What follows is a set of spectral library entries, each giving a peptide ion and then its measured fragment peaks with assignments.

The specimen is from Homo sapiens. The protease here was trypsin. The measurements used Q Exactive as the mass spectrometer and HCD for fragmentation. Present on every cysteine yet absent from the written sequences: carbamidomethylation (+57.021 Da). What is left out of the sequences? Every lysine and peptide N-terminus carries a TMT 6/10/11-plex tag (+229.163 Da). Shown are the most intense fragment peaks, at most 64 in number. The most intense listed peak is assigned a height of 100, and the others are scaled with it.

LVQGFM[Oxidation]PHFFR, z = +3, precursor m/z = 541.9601
120.081 80 imm(F)
136.076 12
157.134 9
158.093 11 y1-NH3+
159.092 9
166.061 10
175.119 34 y1+
177.102 7
186.087 13
188.159 6
207.124 11
230.170 100 intact tag
235.119 34
248.181 57
257.140 6
267.149 7
285.135 10
285.694 11
293.185 19
301.244 9
303.661 16 y4++
314.205 6
315.259 16 a1+
322.188 13 y2+
329.239 21
343.254 53 b1+
348.734 28
352.187 8 y5++
357.229 18
365.239 8
376.276 48
400.276 14
414.328 10 a2+
428.307 17
433.297 24
436.784 24
442.323 44 b2+
452.228 6 y3-NH3+
456.281 7
459.349 11
469.256 30 y3+
472.301 7
473.329 12
499.344 16
512.304 17
519.349 10
520.627 6 precursor-CH4SO+++
529.329 16
547.345 38
556.366 80
570.382 32 b3+
580.366 13
600.367 56
606.315 22 y4+
627.401 77 b4+
654.837 9
655.434 54
703.368 56 y5+
713.454 18
726.472 29
746.477 28 a5+
774.472 23 b5+
786.406 11 y6-CH4SO+
840.515 12
Match probability: 0.99

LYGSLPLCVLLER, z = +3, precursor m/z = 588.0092
120.081 7
133.043 10 imm(C(cam))
136.076 5 imm(Y)
158.092 6 y1-NH3+
175.119 35 y1+
183.149 35 int. LP-CO
184.097 14
185.165 2 int. VL-CO
186.088 2
199.181 6 int. LL-CO
211.144 12 int. LP
213.160 3 int. VL
215.139 2 int. LE-CO
218.151 3
227.176 3 int. LL
228.134 2
229.119 2
230.170 41 intact tag
232.111 15 int. CV-CO
243.134 3 int. LE
247.129 22
248.181 6
254.150 11
260.106 16 int. CV
269.124 3
274.122 3 int. LC
280.166 12
287.135 10 y2-NH3+
300.156 2
304.162 6 y2+
315.260 16 a1+
318.165 12
343.255 33 b1+
358.229 9
371.174 13 int. PLC
373.191 14 int. LCV
376.276 11
382.208 3
400.220 8 y3-NH3+
417.246 14 y3+
445.262 10
470.243 3 int. PLCV
486.274 3 int. LCVL
506.318 18 b2+
530.329 34 y4+
545.313 3
558.344 8
563.340 37 b3+
615.367 17
622.377 40 a4+
629.399 33 y5+
632.361 40 b4-H2O+
650.372 100 b4+
716.416 10
735.462 22 a5+
744.410 58
763.456 59 b5+
772.400 3 y6-NH3+
789.429 66 y6+
790.504 3
857.492 25
902.513 26 y7+
970.579 3
999.568 28 y8+
Match probability: 0.99

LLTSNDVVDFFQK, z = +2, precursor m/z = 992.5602
166.964 4
172.845 4
177.390 4
186.153 7
190.016 4
229.834 4
230.170 100 intact tag
232.526 5
281.467 5
315.259 26 a1+
325.208 5
343.254 63 b1+
376.276 34 y1+
388.397 5
428.345 5 a2+
456.337 39 b2+
504.334 21 y2+
557.386 23 b3+
644.420 8 b4+
771.880 7
798.469 33 y4+
858.741 6
873.486 46 b6+
913.507 8 y5+
972.559 13 b7+
1034.803 7
1052.999 7
1071.626 12 b8+
1111.635 8 y7+
1169.620 7 b9-NH3+
1186.648 29 b9+
1613.492 9
1815.467 8
2043.218 8
Match probability: 0.99

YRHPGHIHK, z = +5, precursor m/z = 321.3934
136.076 12 imm(Y)
149.023 40
157.125 4
167.093 13
170.120 3
175.119 14
178.061 4
188.159 4
195.088 37
206.660 10
220.137 59
223.155 21
229.469 4 b3+++
230.170 100 intact tag
247.196 5
248.181 18
251.150 14
253.668 4
257.171 20 y2++
257.648 4
258.148 4
261.174 13
267.174 4
272.191 4
275.171 38 b2++
280.652 3
292.140 20 int. HPG
304.162 4
306.522 17 y6+++
308.172 5 int. GHI
310.693 4
313.713 4 y3++
317.181 20
324.210 11
329.703 40
331.218 4
338.207 5
343.208 4
343.701 11 b3++
361.208 4
365.239 5 a1+
375.198 4
376.275 90 y1+
392.226 5 b4++
393.233 15 b1+
401.729 4
402.231 4
402.261 6
402.741 6
405.226 3 int. PGHI
406.740 5
410.260 18
410.753 19 y5++
420.736 13 b5++
462.229 5
475.268 21
482.329 4
489.265 11 b6++
507.312 34
513.335 59 y2+
549.335 37 b2+
626.418 20 y3+
1211.157 4
1259.545 4
Match probability: 0.99

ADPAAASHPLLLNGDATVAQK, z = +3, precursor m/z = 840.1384
175.119 3
183.149 20 int. PL-CO
197.103 7
211.144 40 int. PL
230.170 39 intact tag
235.119 10 int. HP
273.212 3 a1+
301.207 8 b1+
324.228 21 int. PLL
328.183 3
330.192 3
361.182 3
363.701 8
376.275 31 y1+
407.217 3
415.230 10
416.234 100 b2+
437.312 3 int. PLLL
452.745 3
461.750 25
466.742 40 b8-H2O++
475.247 3
475.748 53 b8++
487.309 4 y2-NH3+
504.334 34 y2+
507.266 3
515.271 3 b9-H2O++
524.275 13 b9++
535.261 7 int. PAAASH
566.818 40
574.367 8
575.371 53 y3+
580.816 48 b10++
584.325 19 b4+
623.360 8
627.368 6 a5+
637.359 33 b11++
655.360 40 b5+
674.439 22 y4+
693.903 4 b12++
726.399 37 b6+
775.488 15 y5+
785.437 13 a7+
795.420 37 b7-H2O+
812.427 7
813.430 91 b7+
836.944 8 b15++
846.525 27 y6+
888.483 4
904.484 3
922.494 17 a8+
932.479 7 b8-H2O+
950.489 26 b8+
961.553 10 y7+
1018.573 25 y8+
1052.090 3 y19++
1115.588 3 y9-NH3+
1132.614 35 y9+
1245.694 28 y10+
1257.671 3
1341.755 3 y11-NH3+
1358.778 9 y11+
1454.861 3
1568.925 8 y13+
Match probability: 0.99

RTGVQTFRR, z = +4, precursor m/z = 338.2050
120.081 47 imm(F)
158.092 21 y1-NH3+
159.092 19
167.082 8
172.628 10
175.119 99 y1+
179.642 8
185.092 13
193.640 12 b1++
200.642 28
205.810 8
213.087 9
221.103 15
230.171 29 intact tag
232.141 8
247.197 15
248.181 35
249.098 19
254.161 8
258.677 13
264.157 13
267.109 11
272.673 28 b3++
276.167 18
287.150 9
289.162 8
297.168 12
308.211 100
314.194 30 y2-NH3+
322.188 11
322.208 31 b4++
327.197 25
327.449 18
330.721 34
344.250 12
345.197 8 y5-H2O++
345.234 10
345.688 13 y5-NH3++
349.230 7
354.201 22 y5++
369.244 19
372.239 20
376.276 7
383.889 8
386.237 15 b5++
398.229 12
398.570 34
400.750 7
403.736 12 y6++
414.251 14
418.573 9
422.764 12
423.237 11 y7-H2O++
430.590 8
432.246 34 y7++
444.928 10
461.262 40 y3-NH3+
470.292 13 b2-NH3+
482.770 22 y8++
527.314 40 b3-NH3+
534.268 9
562.309 26 y4-NH3+
673.348 11
690.368 15 y5-NH3+
Match probability: 0.99